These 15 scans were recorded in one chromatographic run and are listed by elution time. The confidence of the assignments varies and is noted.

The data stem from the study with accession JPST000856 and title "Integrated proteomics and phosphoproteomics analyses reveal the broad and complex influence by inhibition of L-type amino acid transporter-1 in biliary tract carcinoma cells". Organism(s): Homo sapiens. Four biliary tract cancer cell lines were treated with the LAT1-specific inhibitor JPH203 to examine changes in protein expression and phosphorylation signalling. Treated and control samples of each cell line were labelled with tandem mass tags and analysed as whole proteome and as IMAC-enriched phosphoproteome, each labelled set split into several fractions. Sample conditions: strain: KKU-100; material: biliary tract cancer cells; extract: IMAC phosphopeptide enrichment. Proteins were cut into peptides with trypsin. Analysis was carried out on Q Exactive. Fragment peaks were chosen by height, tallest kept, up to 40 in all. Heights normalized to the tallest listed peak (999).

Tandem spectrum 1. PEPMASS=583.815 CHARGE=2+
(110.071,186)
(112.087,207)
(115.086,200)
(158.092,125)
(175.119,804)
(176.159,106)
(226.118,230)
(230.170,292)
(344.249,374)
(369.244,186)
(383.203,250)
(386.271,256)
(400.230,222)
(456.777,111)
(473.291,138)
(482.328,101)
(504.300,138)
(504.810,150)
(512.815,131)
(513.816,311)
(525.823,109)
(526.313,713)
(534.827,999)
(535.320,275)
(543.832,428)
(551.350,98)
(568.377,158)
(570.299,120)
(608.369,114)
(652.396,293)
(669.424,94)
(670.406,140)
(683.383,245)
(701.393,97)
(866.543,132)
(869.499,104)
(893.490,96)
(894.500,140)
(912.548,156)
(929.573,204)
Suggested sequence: (+229.16)-RLST(+79.97)PQR
Match probability: 55%
Lower-ranked matches: (+229.16)-RLS(+79.97)TPQR (prob. 45%)
The fragments leave the site open.
Labelled peaks, taking the likeliest candidate: 112.087: imm. R-NH3, 158.092: y1-NH3, 175.119: y1, 230.170: intact tag, 383.203: y3-NH3, 386.271: b1, 400.230: y3, 482.328: b2-NH3, 534.827: prec-H3PO4^2, 568.377: b3-H2O, 570.299: y5-H3PO4, 669.424: b4-H3PO4, 683.383: y6-H3PO4

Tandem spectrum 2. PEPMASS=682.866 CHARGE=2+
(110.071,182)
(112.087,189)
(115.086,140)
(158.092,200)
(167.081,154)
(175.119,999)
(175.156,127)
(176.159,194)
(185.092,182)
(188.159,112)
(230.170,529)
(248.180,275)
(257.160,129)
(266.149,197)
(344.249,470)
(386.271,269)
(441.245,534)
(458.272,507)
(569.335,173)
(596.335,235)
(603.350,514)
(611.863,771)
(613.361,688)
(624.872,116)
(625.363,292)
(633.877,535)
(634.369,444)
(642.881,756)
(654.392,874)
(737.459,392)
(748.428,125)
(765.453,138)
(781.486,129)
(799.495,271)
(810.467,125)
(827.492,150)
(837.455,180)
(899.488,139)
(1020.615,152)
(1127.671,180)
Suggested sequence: (+229.16)-RGTS(+79.97)PVPSVR
Match probability: 85%
Lower-ranked matches: none
Labelled peaks: 112.087: imm. R-NH3, 158.092: y1-NH3, 175.119: y1, 230.170: intact tag, 257.160: y2-NH3, 386.271: b1, 441.245: y4-NH3, 458.272: y4, 613.361: b4-H3PO4, 633.877: prec-H3PO4^2, 654.392: y6

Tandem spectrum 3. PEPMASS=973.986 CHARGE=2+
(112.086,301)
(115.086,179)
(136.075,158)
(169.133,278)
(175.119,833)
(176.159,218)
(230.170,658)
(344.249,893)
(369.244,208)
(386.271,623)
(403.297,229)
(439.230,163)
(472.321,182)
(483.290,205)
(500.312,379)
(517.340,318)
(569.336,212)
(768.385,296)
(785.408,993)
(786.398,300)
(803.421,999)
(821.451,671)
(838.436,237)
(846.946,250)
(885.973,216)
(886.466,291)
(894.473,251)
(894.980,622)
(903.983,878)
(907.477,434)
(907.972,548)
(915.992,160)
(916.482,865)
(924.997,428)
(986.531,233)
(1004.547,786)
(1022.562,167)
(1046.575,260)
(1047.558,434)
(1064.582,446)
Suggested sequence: (+229.16)-RNSTDS(+79.97)RPVSVTYR
Match probability: 60%
Lower-ranked matches: (+229.16)-RNS(+79.97)TDSRPVSVTYR (prob. 20%); (+229.16)-RNST(+79.97)DSRPVSVTYR (prob. 10%)
The fragments leave the site open.
Labelled peaks, taking the likeliest candidate: 112.086: imm. R-NH3, 136.075: imm. Y, 175.119: y1, 230.170: intact tag, 386.271: b1, 439.230: y3, 472.321: a2, 483.290: b2-NH3, 500.312: b2, 569.336: b3-H2O, 785.408: b5-H2O, 786.398: b5-NH3, 803.421: b5, 821.451: y7, 924.997: prec-H3PO4^2, 1046.575: y9-H3PO4

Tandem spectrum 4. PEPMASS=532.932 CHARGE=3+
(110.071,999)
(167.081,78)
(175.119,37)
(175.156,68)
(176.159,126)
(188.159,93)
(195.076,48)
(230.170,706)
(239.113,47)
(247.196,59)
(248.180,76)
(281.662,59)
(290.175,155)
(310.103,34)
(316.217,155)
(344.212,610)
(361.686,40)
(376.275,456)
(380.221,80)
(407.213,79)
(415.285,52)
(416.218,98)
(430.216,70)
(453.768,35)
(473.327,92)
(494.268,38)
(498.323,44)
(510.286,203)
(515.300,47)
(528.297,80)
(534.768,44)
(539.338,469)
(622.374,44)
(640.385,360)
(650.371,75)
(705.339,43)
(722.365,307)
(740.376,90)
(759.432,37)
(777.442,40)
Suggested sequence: (+229.16)-NPS(+79.97)PDHTYK(+229.16)
Match probability: 95%
Lower-ranked matches: none
Labelled peaks: 110.071: imm. H, 230.170: intact tag, 239.113: internal HT, 316.217: a1, 344.212: b1, 376.275: y1, 380.221: y4-H2O^2, 430.216: b6-H3PO4^2, 510.286: b3-H3PO4, 539.338: y2, 622.374: y3-H2O, 640.385: y3, 722.365: b5-H3PO4, 759.432: y4-H2O, 777.442: y4

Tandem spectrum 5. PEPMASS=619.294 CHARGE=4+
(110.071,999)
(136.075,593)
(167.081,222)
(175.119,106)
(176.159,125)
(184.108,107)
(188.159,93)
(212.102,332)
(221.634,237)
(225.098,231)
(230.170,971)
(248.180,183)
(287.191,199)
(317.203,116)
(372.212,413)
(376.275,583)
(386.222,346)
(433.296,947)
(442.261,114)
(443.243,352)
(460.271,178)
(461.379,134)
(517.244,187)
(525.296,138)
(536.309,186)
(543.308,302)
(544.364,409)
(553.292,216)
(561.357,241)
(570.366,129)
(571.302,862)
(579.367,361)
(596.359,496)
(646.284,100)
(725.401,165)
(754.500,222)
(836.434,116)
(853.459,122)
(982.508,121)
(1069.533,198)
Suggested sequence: (+229.16)-GSS(+79.97)QPNLSTSHSEQEYGK(+229.16)
Match probability: 55%
Lower-ranked matches: (+229.16)-GS(+79.97)SQPNLSTSHSEQEYGK(+229.16) (prob. 30%); (+229.16)-GSSQPNLS(+79.97)TSHSEQEYGK(+229.16) (prob. 5%)
The fragments leave the site open.
Labelled peaks, taking the likeliest candidate: 110.071: imm. H, 136.075: imm. Y, 184.108: internal PN-CO, 212.102: internal PN, 225.098: internal SH, 230.170: intact tag, 287.191: b1, 376.275: y1, 433.296: y2, 443.243: b3-H3PO4, 571.302: b4-H3PO4, 596.359: y3, 725.401: y4, 836.434: y5-NH3, 853.459: y5, 982.508: y6, 1069.533: y7

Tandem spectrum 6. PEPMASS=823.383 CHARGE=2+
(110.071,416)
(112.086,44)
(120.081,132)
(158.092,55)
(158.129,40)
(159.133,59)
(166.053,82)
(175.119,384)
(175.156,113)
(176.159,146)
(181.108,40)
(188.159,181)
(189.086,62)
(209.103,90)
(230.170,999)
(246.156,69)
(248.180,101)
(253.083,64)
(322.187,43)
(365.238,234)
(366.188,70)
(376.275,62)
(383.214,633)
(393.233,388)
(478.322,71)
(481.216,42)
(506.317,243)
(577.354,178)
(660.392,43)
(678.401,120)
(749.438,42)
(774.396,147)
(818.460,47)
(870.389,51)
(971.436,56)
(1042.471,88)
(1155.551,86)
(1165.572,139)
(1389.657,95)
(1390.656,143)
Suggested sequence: (+229.16)-YLATAS(+79.97)TMDHAR
Match probability: 80%
Lower-ranked matches: (+229.16)-YLATAST(+79.97)MDHAR (prob. 20%)
The fragments leave the site open.
Labelled peaks, taking the likeliest candidate: 110.071: imm. H, 112.086: imm. R-NH3, 158.092: y1-NH3, 175.119: y1, 181.108: internal HA-CO, 209.103: internal HA, 230.170: intact tag, 246.156: y2, 365.238: a1, 366.188: y3-NH3, 383.214: y3, 393.233: b1, 478.322: a2, 481.216: y4-NH3, 506.317: b2, 577.354: b3, 660.392: b4-H2O, 678.401: b4, 749.438: b5, 774.396: prec-H3PO4^2, 818.460: b6-H3PO4, 870.389: y8-H3PO4, 971.436: y9-H3PO4, 1042.471: y10-H3PO4, 1155.551: y11-H3PO4, 1165.572: b9-H3PO4

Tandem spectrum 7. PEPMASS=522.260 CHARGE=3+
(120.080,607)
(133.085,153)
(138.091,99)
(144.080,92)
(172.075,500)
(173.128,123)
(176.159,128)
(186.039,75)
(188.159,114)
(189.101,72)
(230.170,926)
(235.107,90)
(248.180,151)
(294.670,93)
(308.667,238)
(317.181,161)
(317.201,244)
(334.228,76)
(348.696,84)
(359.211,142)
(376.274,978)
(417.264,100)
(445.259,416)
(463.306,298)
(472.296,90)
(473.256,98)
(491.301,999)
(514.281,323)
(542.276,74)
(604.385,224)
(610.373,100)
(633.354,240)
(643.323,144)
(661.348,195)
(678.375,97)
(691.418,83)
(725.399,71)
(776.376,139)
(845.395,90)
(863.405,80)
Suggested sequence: (+229.16)-ENS(+79.97)TVDFSK(+229.16)
Match probability: 75%
Lower-ranked matches: (+229.16)-ENST(+79.97)VDFSK(+229.16) (prob. 25%)
The fragments leave the site open.
Labelled peaks, taking the likeliest candidate: 120.080: imm. F, 230.170: intact tag, 359.211: b1, 376.274: y1, 445.259: a2, 463.306: y2, 473.256: b2, 542.276: b3-H3PO4, 610.373: y3, 643.323: b4-H3PO4, 725.399: y4

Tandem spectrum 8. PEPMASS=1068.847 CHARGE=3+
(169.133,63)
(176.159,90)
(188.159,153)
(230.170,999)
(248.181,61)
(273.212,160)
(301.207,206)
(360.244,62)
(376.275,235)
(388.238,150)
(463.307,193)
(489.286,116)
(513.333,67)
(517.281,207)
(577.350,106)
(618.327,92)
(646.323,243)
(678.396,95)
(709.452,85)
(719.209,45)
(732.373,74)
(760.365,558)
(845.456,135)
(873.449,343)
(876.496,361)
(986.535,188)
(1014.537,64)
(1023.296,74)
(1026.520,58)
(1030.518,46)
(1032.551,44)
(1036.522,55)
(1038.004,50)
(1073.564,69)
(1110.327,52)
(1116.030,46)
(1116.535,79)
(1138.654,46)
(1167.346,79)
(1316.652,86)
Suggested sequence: (+229.16)-ASEENLLSSSSVPSADRDSS(+79.97)PTTNSK(+229.16)
Match probability: 85%
Lower-ranked matches: (+229.16)-ASEENLLSSSSVPSADRDS(+79.97)SPTTNSK(+229.16) (prob. 10%)
The fragments leave the site open.
Labelled peaks, taking the likeliest candidate: 230.170: intact tag, 273.212: a1, 301.207: b1, 360.244: a2, 376.275: y1, 388.238: b2, 463.307: y2, 489.286: a3, 517.281: b3, 577.350: y3, 618.327: a4, 646.323: b4, 678.396: y4, 732.373: a5, 760.365: b5, 845.456: a6, 873.449: b6, 876.496: y6, 986.535: b7, 1032.551: y8-H3PO4, 1038.004: b18^2, 1073.564: b8, 1116.030: b20-H3PO4^2, 1116.535: b20-H3PO4^2 13C, 1316.652: b11-H2O

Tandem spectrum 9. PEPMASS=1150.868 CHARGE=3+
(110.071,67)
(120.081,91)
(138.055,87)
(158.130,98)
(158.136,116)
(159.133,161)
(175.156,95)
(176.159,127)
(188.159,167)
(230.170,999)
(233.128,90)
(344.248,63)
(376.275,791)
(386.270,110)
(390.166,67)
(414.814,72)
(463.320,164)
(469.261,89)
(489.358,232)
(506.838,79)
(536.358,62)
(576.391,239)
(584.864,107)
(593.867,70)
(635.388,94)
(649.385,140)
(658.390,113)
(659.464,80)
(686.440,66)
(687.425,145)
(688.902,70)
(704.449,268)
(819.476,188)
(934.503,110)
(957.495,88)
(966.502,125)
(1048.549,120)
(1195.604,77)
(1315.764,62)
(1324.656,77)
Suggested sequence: (+229.16)-RK(+229.16)LS(+79.97)SSSEPY(+79.97)EEDEFNDDQSIK(+229.16)
Match probability: 90%
Lower-ranked matches: (+229.16)-RK(+229.16)LSS(+79.97)SSEPY(+79.97)EEDEFNDDQSIK(+229.16) (prob. 5%)
The fragments leave the site open.
Labelled peaks, taking the likeliest candidate: 120.081: imm. F, 230.170: intact tag, 376.275: y1, 386.270: b1, 463.320: b4-H3PO4^2, 489.358: y2, 506.838: b5-H3PO4^2, 576.391: y3, 593.867: b7-H3PO4^2, 658.390: b8-H3PO4^2, 686.440: y4-H2O, 687.425: y4-NH3, 704.449: y4, 819.476: y5, 934.503: y6, 1048.549: y7, 1195.604: y8, 1315.764: b8-H3PO4, 1324.656: y9

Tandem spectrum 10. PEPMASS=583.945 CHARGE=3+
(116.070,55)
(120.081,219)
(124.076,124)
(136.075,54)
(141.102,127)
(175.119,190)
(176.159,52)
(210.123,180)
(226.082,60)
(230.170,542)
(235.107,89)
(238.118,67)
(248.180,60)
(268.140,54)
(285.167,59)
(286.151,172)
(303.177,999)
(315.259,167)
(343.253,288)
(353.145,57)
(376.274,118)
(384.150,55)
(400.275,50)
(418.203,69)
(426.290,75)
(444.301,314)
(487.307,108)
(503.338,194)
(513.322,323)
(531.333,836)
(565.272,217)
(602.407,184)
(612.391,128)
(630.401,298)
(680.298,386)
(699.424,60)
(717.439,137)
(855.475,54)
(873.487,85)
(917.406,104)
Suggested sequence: (+229.16)-LTSVSSS(+79.97)VDFDQR
Match probability: 55%
Lower-ranked matches: (+229.16)-LTSVSS(+79.97)SVDFDQR (prob. 40%); (+229.16)-LTSVS(+79.97)SSVDFDQR (prob. 5%)
The fragments leave the site open.
Labelled peaks, taking the likeliest candidate: 120.081: imm. F, 175.119: y1, 230.170: intact tag, 285.167: y2-H2O, 286.151: y2-NH3, 303.177: y2, 315.259: a1, 343.253: b1, 418.203: y3, 426.290: b2-H2O, 444.301: b2, 503.338: a3, 513.322: b3-H2O, 531.333: b3, 565.272: y4, 602.407: a4, 612.391: b4-H2O, 630.401: b4, 680.298: y5, 699.424: b5-H2O, 717.439: b5, 873.487: b7-H3PO4

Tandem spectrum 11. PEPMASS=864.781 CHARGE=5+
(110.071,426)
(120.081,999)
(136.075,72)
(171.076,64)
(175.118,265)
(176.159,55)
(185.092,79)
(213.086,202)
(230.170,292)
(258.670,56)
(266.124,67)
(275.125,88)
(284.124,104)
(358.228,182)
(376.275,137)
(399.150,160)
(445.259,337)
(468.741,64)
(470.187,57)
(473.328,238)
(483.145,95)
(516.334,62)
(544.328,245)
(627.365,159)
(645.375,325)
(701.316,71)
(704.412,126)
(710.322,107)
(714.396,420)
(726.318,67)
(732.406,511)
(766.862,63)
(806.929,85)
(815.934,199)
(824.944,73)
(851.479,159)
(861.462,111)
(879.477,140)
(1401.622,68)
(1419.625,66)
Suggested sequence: (+229.16)-QSVTSFPDADAFHHQVHDDDLLS(+79.97)SS(+79.97)EEEC(+57.02)K(+229.16)DR
Match probability: 30%
Lower-ranked matches: (+229.16)-QSVTSFPDADAFHHQVHDDDLLS(+79.97)S(+79.97)SEEEC(+57.02)K(+229.16)DR (prob. 30%); (+229.16)-QSVTSFPDADAFHHQVHDDDLLSS(+79.97)S(+79.97)EEEC(+57.02)K(+229.16)DR (prob. 30%)
The fragments leave the site open.
Labelled peaks, taking the likeliest candidate: 110.071: imm. H, 120.081: imm. F, 175.118: y1, 185.092: internal PD-CO, 213.086: internal PD, 230.170: intact tag, 266.124: internal HQ, 275.125: internal HH, 284.124: internal PDA, 358.228: b1, 399.150: internal PDAD, 445.259: b2, 468.741: y5^2, 470.187: internal PDADA, 483.145: internal HDDD, 516.334: a3, 544.328: b3, 627.365: b4-H2O, 645.375: b4, 704.412: a5, 714.396: b5-H2O, 732.406: b5, 851.479: a6, 861.462: b6-H2O, 879.477: b6

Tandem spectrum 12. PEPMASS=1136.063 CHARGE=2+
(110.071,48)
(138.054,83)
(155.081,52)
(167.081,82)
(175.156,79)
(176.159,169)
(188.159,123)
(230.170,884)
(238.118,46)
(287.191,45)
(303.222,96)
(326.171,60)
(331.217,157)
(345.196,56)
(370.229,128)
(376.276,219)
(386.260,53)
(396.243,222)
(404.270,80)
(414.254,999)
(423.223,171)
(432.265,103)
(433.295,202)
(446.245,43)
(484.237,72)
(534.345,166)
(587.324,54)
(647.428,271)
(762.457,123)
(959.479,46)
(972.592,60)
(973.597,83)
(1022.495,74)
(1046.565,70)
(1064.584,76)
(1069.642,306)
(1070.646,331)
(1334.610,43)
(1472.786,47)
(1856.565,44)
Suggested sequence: (+229.16)-TTPTM(+15.99)S(+79.97)EEPPLDLTGK(+229.16)
Match probability: 45%
Lower-ranked matches: (+229.16)-TTPT(+79.97)M(+15.99)SEEPPLDLTGK(+229.16) (prob. 45%); (+229.16)-TT(+79.97)PTM(+15.99)SEEPPLDLTGK(+229.16) (prob. 10%)
The fragments leave the site open.
Labelled peaks, taking the likeliest candidate: 230.170: intact tag, 303.222: a1, 326.171: internal PLD, 331.217: b1, 376.276: y1, 404.270: a2, 414.254: b2-H2O, 423.223: internal PPLD, 432.265: b2, 433.295: y2, 534.345: y3, 647.428: y4, 762.457: y5, 972.592: y7, 1069.642: y8, 1070.646: y8 13C

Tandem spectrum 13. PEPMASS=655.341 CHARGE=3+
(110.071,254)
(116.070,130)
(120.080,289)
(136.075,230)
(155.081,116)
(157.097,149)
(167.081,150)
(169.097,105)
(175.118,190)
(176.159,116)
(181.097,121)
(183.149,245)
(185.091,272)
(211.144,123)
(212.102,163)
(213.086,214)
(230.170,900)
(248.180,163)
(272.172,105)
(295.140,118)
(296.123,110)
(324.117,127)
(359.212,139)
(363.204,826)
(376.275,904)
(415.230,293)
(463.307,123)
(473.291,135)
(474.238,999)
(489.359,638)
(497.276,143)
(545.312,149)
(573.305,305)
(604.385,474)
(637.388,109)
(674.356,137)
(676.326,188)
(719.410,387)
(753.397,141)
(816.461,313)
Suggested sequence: (+229.16)-EDVTPPLS(+79.97)PDDLK(+229.16)
Match probability: 85%
Lower-ranked matches: (+229.16)-EDVT(+79.97)PPLSPDDLK(+229.16) (prob. 10%)
The fragments leave the site open.
Labelled peaks, taking the likeliest candidate: 183.149: internal PL-CO, 185.091: internal PD-CO, 211.144: internal PL, 213.086: internal PD, 230.170: intact tag, 359.212: b1, 376.275: y1, 474.238: b2, 489.359: y2, 545.312: a3, 573.305: b3, 604.385: y3, 674.356: b4, 719.410: y4, 753.397: b5-H2O, 816.461: y5

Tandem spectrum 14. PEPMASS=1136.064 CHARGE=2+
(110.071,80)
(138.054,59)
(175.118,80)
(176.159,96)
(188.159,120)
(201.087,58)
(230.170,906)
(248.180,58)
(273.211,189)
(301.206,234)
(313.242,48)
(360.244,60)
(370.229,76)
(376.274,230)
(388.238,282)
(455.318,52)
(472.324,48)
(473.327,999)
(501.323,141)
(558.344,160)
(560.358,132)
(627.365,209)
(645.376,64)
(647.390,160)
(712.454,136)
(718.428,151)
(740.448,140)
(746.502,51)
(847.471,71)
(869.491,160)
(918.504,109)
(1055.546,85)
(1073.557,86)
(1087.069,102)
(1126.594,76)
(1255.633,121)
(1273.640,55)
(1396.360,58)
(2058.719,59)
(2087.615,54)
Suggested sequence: (+229.16)-ASLGS(+79.97)LEGEAEAEASSPK(+229.16)
Match probability: 99%
Lower-ranked matches: none
Labelled peaks: 201.087: internal EA, 230.170: intact tag, 273.211: a1, 301.206: b1, 360.244: a2, 370.229: b2-H2O, 376.274: y1, 388.238: b2, 455.318: y2-H2O, 473.327: y2, 501.323: b3, 558.344: b4, 560.358: y3, 627.365: b5-H3PO4, 647.390: y4, 718.428: y5, 740.448: b6-H3PO4, 847.471: y6, 869.491: b7-H3PO4, 918.504: y7, 1055.546: b9-H3PO4, 1087.069: prec-H3PO4^2, 1126.594: b10-H3PO4, 1255.633: b11-H3PO4

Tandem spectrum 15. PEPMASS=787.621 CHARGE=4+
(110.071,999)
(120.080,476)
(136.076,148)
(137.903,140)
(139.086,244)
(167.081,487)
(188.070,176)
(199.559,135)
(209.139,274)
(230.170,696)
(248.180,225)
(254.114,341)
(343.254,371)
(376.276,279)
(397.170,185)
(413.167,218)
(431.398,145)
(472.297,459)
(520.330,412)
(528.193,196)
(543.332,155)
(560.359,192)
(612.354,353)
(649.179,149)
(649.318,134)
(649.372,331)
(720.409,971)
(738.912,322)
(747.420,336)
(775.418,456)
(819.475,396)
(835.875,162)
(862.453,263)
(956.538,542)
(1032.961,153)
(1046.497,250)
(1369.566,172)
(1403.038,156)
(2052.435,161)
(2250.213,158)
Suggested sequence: (+229.16)-LEAS(+79.97)YSDS(+79.97)PPGEEDLLVHVAEGSK(+229.16)
Match probability: 90%
Lower-ranked matches: (+229.16)-LEASYS(+79.97)DS(+79.97)PPGEEDLLVHVAEGSK(+229.16) (prob. 5%)
The fragments leave the site open.
Labelled peaks, taking the likeliest candidate: 110.071: imm. H, 136.076: imm. Y, 230.170: intact tag, 343.254: b1, 376.276: y1, 413.167: internal PGEE, 472.297: b2, 520.330: y3, 528.193: internal PGEED, 543.332: b3, 612.354: b4-H3PO4, 649.372: y4, 720.409: y5, 775.418: b5-H3PO4, 819.475: y6, 862.453: b6-H3PO4, 956.538: y7